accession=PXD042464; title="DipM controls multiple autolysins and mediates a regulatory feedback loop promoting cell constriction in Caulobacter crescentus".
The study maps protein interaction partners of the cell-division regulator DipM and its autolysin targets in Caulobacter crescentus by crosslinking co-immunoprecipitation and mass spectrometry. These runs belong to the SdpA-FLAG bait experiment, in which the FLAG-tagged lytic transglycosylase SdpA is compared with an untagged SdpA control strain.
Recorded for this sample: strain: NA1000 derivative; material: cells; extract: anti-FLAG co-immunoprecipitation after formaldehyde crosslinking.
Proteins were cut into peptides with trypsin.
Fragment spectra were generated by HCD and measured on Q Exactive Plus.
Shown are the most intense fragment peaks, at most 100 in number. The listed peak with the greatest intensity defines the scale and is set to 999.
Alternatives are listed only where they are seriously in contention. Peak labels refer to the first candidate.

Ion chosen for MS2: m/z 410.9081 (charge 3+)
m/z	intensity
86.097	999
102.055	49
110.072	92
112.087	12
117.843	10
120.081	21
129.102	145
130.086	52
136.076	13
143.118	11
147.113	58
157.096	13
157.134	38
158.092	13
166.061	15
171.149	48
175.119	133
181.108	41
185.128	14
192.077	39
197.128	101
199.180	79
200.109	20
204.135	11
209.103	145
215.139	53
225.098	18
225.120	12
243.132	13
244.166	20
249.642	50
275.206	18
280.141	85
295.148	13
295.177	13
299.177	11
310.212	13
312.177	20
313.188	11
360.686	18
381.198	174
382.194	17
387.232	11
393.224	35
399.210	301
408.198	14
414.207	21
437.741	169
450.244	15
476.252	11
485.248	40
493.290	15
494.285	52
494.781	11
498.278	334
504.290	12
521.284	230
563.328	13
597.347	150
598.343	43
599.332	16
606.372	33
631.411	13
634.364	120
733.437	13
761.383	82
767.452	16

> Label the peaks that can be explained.
y(1)+ +R = 175.12; y(2)+ +H = 312.18; y(3)+ +S = 399.21; y(3)++ = 200.11; y(4)+ +V = 498.28; y(4)++ = 249.64; y(5)+ +V = 597.35; y(5)++ = 299.18; y(7)+ +GI = 767.45; b(2)+ +AH = 209.10; b(3)+ +A = 280.14; b(4)+ +L = 393.22; b(6)+ +AG = 521.28; b(7)+ +I = 634.36; b(8)+ +V = 733.44; y(1)-NH3+ = 158.09; y(2)-NH3+ = 295.15; y(3)-H2O+ = 381.20; a(2)+ = 181.11; a(6)+ = 493.29; a(7)+ = 606.37; int. AL-CO = 157.13; int. AL = 185.13; int. SH = 225.10; int. ALAG = 313.19; imm(L/I) = 86.10; imm(H) = 110.07; imm(R-NH3) = 112.09

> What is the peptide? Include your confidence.
AHALAGIVVSHR
Conf.: high